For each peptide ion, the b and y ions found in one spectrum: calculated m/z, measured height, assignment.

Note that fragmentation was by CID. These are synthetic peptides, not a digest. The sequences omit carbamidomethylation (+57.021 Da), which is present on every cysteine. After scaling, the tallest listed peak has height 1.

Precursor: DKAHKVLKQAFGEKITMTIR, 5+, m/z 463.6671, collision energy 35
151.413, 0.001 (b4³⁺)
158.087, 0.023 (b3²⁺)
175.119, 0.104 (y1)
194.112, 0.005 (b5³⁺)
195.129, 0.027 (y3²⁺)
227.134, 0.079 (b6³⁺)
244.129, 0.059 (b2)
260.649, 0.015 (y4²⁺)
288.177, 0.169 (y7³⁺)
288.203, 0.169 (y2)
290.664, 0.271 (b5²⁺)
307.527, 0.046 (b8³⁺)
311.173, 0.073 (y5²⁺)
315.166, 0.072 (b3)
340.198, 0.169 (b6²⁺)
350.199, 0.237 (y9³⁺)
350.214, 0.237 (b9³⁺)
367.715, 0.215 (y6²⁺)
373.893, 0.247 (b10³⁺)
389.251, 0.713 (y3)
396.740, 0.168 (b7²⁺)
399.222, 0.101 (y10³⁺)
422.901, 0.187 (y11³⁺)
422.915, 0.187 (b11³⁺)
431.763, 0.205 (y7²⁺)
441.923, 0.055 (b12³⁺)
452.225, 0.499 (b4)
465.587, 0.009 (y12³⁺)
496.284, 0.158 (y8²⁺)
508.285, 0.195 (y13³⁺)
520.291, 0.694 (y4)
524.795, 0.732 (y9²⁺)
524.817, 0.732 (b9²⁺)
527.635, 0.309 (b14³⁺)
545.980, 0.498 (y14³⁺)
560.335, 0.267 (b10²⁺)
565.330, 0.265 (b15³⁺)
579.003, 0.518 (y15³⁺)
598.329, 0.907 (y10²⁺)
621.339, 1.000 (y5)
621.701, 1.000 (y16³⁺)
633.847, 0.387 (y11²⁺)
633.870, 0.387 (b11²⁺)
642.693, 0.029 (b17³⁺)
662.380, 0.046 (b12²⁺)
667.387, 0.057 (y17³⁺)
676.375, 0.074 (b18³⁺)
679.389, 0.052 (b6)
691.066, 0.040 (y18³⁺)
697.877, 0.227 (y12²⁺)
714.070, 0.018 (b19³⁺)
726.902, 0.391 (b13²⁺)
733.765, 0.019 (y19³⁺)
734.423, 0.175 (y6)
761.924, 0.086 (y13²⁺)
790.949, 0.076 (b14²⁺)
792.473, 0.110 (b7)
818.466, 0.027 (y14²⁺)
847.491, 0.004 (b15²⁺)
862.518, 0.018 (y7)
898.015, 0.006 (b16²⁺)
920.568, 0.006 (b8)
991.560, 0.002 (y8)
1048.582, 0.004 (y9)
1048.626, 0.004 (b9)
1100.143, 0.001 (y19²⁺)
1195.650, 0.002 (y10)
1266.688, 0.002 (y11)
1266.732, 0.002 (b11)

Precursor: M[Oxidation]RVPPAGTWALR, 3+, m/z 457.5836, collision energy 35
152.576, 0.007 (b2²⁺)
175.119, 0.129 (y1)
180.124, 0.010 (y3²⁺)
202.110, 0.038 (b3²⁺)
250.636, 0.828 (b4²⁺)
273.163, 0.263 (y4²⁺)
288.203, 0.275 (y2)
299.163, 0.604 (b5²⁺)
304.144, 0.065 (b2)
323.687, 0.248 (y5²⁺)
334.681, 0.896 (b6²⁺)
352.198, 0.285 (y6²⁺)
359.240, 0.864 (y3)
363.192, 0.327 (b7²⁺)
403.212, 1.000 (b3)
413.716, 0.967 (b8²⁺)
436.243, 0.423 (y8²⁺)
484.769, 0.282 (y9²⁺)
500.265, 0.129 (b4)
506.755, 0.653 (b9²⁺)
534.303, 0.214 (y10²⁺)
542.274, 0.504 (b10²⁺)
545.319, 0.805 (y4)
597.318, 0.040 (b5)
598.816, 0.143 (b11²⁺)
612.354, 0.128 (y11²⁺)
646.367, 0.120 (y5)
668.355, 0.775 (b6)
703.389, 0.202 (y6)
725.376, 0.158 (b7)
774.426, 0.091 (y7)
826.424, 0.184 (b8)
871.478, 0.028 (y8)
1012.503, 0.003 (b9)

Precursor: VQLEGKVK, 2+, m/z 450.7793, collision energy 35
147.113, 0.074 (y1)
216.152, 0.023 (y4²⁺)
228.134, 0.274 (b2)
246.181, 0.018 (y2)
328.192, 0.224 (b6²⁺)
337.216, 0.199 (y6²⁺)
341.218, 0.103 (b3)
401.245, 0.229 (y7²⁺)
431.298, 0.195 (y4)
470.261, 0.069 (b4)
527.282, 0.036 (b5)
560.340, 0.278 (y5)
655.377, 0.093 (b6)
673.424, 1.000 (y6)
754.446, 0.146 (b7)
801.483, 0.038 (y7)

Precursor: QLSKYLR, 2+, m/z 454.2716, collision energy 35
175.119, 0.308 (y1)
229.142, 0.040 (b4²⁺)
242.150, 0.220 (b2)
288.203, 0.137 (y2)
290.184, 0.020 (y4²⁺)
310.674, 0.053 (b5²⁺)
329.182, 0.058 (b3)
333.700, 0.125 (y5²⁺)
367.216, 0.158 (b6²⁺)
390.242, 0.158 (y6²⁺)
451.266, 0.026 (y3)
579.361, 0.185 (y4)
620.340, 0.033 (b5)
666.393, 1.000 (y5)
733.424, 0.107 (b6)
779.477, 0.060 (y6)

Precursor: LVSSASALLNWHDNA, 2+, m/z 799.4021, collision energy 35
300.192, 0.030 (b3)
319.125, 0.015 (y3)
387.224, 0.014 (b4)
435.199, 0.005 (y7²⁺)
456.184, 0.148 (y4)
458.261, 0.065 (b5)
527.259, 0.035 (y9²⁺)
545.293, 0.051 (b6)
606.294, 0.023 (y11²⁺)
616.330, 0.104 (b7)
640.343, 0.073 (b12²⁺)
642.263, 0.592 (y5)
693.326, 0.267 (y13²⁺)
697.857, 0.134 (b13²⁺)
729.414, 0.211 (b8)
742.860, 0.099 (y14²⁺)
754.878, 0.583 (b14²⁺)
756.306, 1.000 (y6)
842.498, 0.287 (b9)
869.390, 0.511 (y7)
956.541, 0.156 (b10)
982.474, 0.404 (y8)
1053.511, 0.197 (y9)
1140.543, 0.288 (y10)
1142.620, 0.095 (b11)
1211.580, 0.049 (y11)
1279.679, 0.051 (b12)
1298.612, 0.051 (y12)
1385.644, 0.114 (y13)
1394.706, 0.037 (b13)
1484.713, 0.001 (y14)

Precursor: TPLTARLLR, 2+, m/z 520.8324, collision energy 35
175.119, 0.606 (y1)
199.108, 0.091 (b2)
279.198, 0.023 (y4²⁺)
288.203, 0.154 (y2)
312.192, 0.120 (b3)
314.716, 0.049 (y5²⁺)
320.692, 0.019 (b6²⁺)
365.240, 0.106 (y6²⁺)
377.235, 0.055 (b7²⁺)
401.287, 0.239 (y3)
413.239, 0.218 (b4)
421.782, 0.180 (y7²⁺)
433.777, 0.068 (b8²⁺)
470.309, 0.506 (y8²⁺)
484.277, 0.167 (b5)
557.388, 0.045 (y4)
628.425, 0.113 (y5)
640.378, 0.102 (b6)
729.473, 0.150 (y6)
753.462, 0.132 (b7)
842.557, 0.052 (y7)
866.546, 1.000 (b8)
939.610, 0.011 (y8)

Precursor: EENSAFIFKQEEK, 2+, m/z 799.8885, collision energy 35
259.092, 0.013 (b2)
276.155, 0.052 (y2)
373.135, 0.012 (b3)
404.714, 0.006 (y6²⁺)
405.198, 0.021 (y3)
460.167, 0.005 (b4)
461.256, 0.004 (y7²⁺)
531.205, 0.023 (b5)
533.257, 0.077 (y4)
534.790, 0.032 (y8²⁺)
570.308, 0.010 (y9²⁺)
597.793, 0.003 (b10²⁺)
613.824, 0.030 (y10²⁺)
661.352, 0.149 (y5)
662.314, 0.088 (b11²⁺)
670.846, 0.173 (y11²⁺)
678.273, 0.030 (b6)
726.836, 0.036 (b12²⁺)
735.367, 0.081 (y12²⁺)
791.357, 1.000 (b7)
808.420, 0.196 (y6)
921.504, 0.217 (y7)
938.425, 0.017 (b8)
1066.520, 0.014 (b9)
1068.572, 0.261 (y8)
1139.609, 0.083 (y9)
1194.579, 0.029 (b10)
1226.642, 0.050 (y10)
1323.622, 0.091 (b11)
1340.684, 0.021 (y11)
1452.664, 0.044 (b12)
1469.727, 0.001 (y12)